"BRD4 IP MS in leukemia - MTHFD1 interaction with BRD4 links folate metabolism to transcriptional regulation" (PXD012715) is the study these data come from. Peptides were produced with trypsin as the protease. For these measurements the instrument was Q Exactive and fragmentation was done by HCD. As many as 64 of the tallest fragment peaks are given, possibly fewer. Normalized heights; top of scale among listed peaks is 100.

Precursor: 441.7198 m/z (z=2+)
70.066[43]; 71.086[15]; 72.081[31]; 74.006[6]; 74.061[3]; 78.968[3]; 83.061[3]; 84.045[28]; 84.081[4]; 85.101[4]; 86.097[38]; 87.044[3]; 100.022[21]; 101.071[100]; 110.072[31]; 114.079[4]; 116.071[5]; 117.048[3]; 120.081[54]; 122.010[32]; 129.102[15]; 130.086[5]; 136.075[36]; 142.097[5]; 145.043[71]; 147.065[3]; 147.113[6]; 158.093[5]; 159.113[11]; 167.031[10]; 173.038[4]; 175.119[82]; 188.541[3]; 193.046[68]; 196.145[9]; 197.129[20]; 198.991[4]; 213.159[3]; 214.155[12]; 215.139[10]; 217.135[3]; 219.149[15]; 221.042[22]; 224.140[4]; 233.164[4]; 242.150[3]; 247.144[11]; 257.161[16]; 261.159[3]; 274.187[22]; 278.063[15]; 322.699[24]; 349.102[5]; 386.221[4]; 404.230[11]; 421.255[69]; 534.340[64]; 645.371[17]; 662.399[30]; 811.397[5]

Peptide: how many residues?
7 residues long.

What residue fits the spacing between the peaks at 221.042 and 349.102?
The two peaks differ by 128.060; this matches glutamine (Q), residue mass 128.059.

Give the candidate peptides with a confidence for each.
AC[Methylthio]QIFVR, high

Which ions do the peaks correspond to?
175.119: y(1) +R, 274.187: y(2) +V, 421.255: y(3) +F, 534.340: y(4) +I, 662.399: y(5) +Q, 811.397: y(6) +C[Methylthio], 221.042: b(2) +AC[Methylthio], 349.102: b(3) +Q, 158.093: y(1)-NH3, 257.161: y(2)-NH3, 404.230: y(3)-NH3, 645.371: y(5)-NH3, 193.046: a(2), 214.155: int QI-CO, 219.149: int FV-CO, 233.164: int IF-CO, 242.150: int QI, 247.144: int FV, 261.159: int IF, 278.063: int C[Methylthio]Q, 72.081: Imm-V, 84.045: Imm-Q-NH3, 86.097: Imm-L/I, 101.071: Imm-Q, 120.081: Imm-F

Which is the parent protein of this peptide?
Heterogeneous nuclear ribonucleoprotein M (HNRNPM, P52272), residues 652 to 658.

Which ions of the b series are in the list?
b2 and b3.

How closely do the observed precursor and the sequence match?
The calculated m/z is 441.7199, so the error is -0.1 ppm.